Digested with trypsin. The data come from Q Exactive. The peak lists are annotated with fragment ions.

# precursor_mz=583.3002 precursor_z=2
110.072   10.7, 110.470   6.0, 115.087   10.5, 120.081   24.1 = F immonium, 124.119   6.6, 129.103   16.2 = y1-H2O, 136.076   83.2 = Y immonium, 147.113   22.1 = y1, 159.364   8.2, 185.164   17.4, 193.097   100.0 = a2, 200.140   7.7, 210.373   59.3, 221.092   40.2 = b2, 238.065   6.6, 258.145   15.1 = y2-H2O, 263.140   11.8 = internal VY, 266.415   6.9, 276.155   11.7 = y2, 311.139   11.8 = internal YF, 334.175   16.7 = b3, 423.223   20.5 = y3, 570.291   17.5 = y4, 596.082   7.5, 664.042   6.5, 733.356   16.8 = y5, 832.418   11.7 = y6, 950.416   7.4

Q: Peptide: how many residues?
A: The peptide is 9 residues long.

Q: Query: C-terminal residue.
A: Lysine, written K.

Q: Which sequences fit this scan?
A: GYLVYFFEK
Certainty: 0.99

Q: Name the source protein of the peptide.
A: Glucose-6-phosphate isomerase (pgi, P80860), residues 394 to 402.